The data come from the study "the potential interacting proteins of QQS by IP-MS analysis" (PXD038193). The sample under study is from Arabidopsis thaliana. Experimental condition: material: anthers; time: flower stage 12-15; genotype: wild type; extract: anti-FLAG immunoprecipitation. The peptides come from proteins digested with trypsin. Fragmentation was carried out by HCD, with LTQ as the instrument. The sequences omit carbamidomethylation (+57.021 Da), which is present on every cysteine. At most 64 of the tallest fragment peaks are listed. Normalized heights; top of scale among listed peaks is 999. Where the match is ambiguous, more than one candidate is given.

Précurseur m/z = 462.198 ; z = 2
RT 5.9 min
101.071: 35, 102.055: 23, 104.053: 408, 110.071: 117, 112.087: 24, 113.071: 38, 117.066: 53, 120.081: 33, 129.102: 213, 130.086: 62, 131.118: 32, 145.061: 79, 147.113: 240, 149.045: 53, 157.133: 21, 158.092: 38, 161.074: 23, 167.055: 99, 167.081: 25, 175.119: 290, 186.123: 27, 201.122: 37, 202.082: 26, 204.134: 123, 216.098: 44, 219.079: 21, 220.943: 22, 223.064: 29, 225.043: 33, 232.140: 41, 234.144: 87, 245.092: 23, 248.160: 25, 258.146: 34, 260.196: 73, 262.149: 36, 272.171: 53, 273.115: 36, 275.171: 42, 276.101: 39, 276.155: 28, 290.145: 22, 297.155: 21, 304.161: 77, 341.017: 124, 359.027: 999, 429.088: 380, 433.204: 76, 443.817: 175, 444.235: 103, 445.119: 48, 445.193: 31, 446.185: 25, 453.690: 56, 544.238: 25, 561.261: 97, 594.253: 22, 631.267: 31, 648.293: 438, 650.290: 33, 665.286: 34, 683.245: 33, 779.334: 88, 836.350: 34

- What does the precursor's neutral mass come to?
  Taking the proton mass 1.00728 off the m/z and then multiplying by 2 gives 922.381 Da.

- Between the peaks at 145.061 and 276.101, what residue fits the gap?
  The gap is 131.040, which matches methionine (M), residue mass 131.040.

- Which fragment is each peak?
  175.119 -> y1 +R, 304.161 -> y2 +E, 433.204 -> y3 +E, 561.261 -> y4 +Q, 648.293 -> y5 +S, 779.334 -> y6 +M, 836.350 -> y7 +G, 145.061 -> b2 +SG, 276.101 -> b3 +M, 158.092 -> y1-NH3, 544.238 -> y4-NH3, 631.267 -> y5-NH3, 117.066 -> a2, 101.071 -> imm. Q, 102.055 -> imm. E, 104.053 -> imm. M, 112.087 -> imm. R-NH3

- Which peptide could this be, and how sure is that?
  SGMSQEER
Match confidence: high